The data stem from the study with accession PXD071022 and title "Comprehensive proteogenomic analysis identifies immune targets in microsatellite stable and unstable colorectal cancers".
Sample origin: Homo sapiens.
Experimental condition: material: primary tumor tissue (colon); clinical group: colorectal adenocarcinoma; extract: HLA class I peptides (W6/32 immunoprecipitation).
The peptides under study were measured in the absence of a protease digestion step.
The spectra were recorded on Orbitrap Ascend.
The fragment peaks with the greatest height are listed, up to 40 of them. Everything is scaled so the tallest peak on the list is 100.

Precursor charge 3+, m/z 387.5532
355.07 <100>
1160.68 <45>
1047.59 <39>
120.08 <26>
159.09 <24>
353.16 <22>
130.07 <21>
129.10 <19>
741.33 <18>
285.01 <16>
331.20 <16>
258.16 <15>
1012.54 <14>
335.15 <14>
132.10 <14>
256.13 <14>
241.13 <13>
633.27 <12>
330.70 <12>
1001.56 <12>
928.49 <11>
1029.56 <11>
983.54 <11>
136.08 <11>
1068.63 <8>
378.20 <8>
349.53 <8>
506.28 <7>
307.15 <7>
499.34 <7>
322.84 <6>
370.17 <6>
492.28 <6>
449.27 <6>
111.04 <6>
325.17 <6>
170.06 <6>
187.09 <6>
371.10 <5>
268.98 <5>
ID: TRLKWENTL - firm
Molecular formula: C52H85N15O15 | Calculated monoisotopic mass: 1159.6350 Da | Error: +2.4 ppm | Share of listed intensity explained: 21% | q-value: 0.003 | Source protein: Nostrin (NOSTRIN, Q8IVI9) | Position in protein: 197-205 | Stretches of unproven order: T1-R2, L3-K4, W5-N7
Marked peaks: y1+ (132.10) | imm W (159.09) | b2-NH3+ (241.13) | b2+ (258.16) | b4+ (499.34) | b8-H2O++ (506.28) | b7+ (928.49) | a8+ (1001.56) | b8-NH3+ (1012.54) | b8+ (1029.56)